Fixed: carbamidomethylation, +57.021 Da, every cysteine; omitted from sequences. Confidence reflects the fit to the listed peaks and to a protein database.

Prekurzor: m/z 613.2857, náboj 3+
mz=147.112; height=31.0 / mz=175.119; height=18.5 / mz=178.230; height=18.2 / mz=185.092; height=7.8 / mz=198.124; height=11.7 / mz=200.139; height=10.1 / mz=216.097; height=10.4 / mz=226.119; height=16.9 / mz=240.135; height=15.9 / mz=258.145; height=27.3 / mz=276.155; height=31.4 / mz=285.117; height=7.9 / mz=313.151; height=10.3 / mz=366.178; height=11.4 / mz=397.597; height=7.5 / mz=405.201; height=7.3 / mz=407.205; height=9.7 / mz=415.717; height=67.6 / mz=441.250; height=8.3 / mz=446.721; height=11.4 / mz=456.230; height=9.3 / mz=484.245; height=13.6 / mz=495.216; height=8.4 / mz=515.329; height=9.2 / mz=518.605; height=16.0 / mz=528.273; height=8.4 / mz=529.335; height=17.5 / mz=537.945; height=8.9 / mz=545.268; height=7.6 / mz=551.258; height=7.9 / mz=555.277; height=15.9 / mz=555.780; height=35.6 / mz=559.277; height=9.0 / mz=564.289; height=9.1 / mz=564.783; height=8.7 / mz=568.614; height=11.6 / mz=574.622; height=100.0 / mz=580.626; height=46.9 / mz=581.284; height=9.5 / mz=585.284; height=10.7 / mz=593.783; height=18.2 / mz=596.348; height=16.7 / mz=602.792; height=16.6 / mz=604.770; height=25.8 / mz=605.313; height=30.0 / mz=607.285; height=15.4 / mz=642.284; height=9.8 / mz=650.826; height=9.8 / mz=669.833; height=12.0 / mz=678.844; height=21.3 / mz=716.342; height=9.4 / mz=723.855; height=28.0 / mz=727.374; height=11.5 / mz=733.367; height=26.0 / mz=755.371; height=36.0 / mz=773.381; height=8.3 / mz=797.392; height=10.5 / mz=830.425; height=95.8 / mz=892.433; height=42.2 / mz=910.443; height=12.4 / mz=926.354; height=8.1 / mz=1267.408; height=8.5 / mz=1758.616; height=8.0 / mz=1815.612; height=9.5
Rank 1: EGS[Phospho]KEFIHPQSIEEK
Assignment confidence: near certain
Alternatives: n/a
Theoretical neutral mass: 1836.8295 Da; Precursor error: +3.1 ppm; Explained intensity: 43%; Protein match: Arginyl-tRNA--protein transferase 1 (Ate1, Q9Z2A5); Organism: Mus musculus; Neutral mass: 1836.835 Da
Assigned peaks: y1 at 147.112; y2-H2O at 258.145; y2 at 276.155; PQS internal at 313.151; y3 at 405.201; y7-NH3^2 at 407.205; y7^2 at 415.717; y8^2 at 484.245; y13^3 at 551.258; PQSIE internal at 555.277; prec-H3PO4^3 at 580.626; y5 at 605.313; prec-H2O^3 at 607.285; y11-H2O^2 at 669.833; y11^2 at 678.844; y6-NH3 at 716.342; y6 at 733.367; b7-H3PO4 at 773.381; b14-H3PO4^2 at 797.392; y7 at 830.425; b8-H3PO4 at 910.443

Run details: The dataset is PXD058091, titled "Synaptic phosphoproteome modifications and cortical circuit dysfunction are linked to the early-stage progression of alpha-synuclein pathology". The sample comes from Mus musculus. Conditions of this sample: strain: C57; material: sensorimotor cortex homogenate; treatment: alpha-synuclein preformed fibrils; time: 3 months post-injection; extract: phosphopeptide enrichment (PolyMAC). The digestion used trypsin. MS2 spectra: HCD, acquired on Orbitrap Fusion Lumos.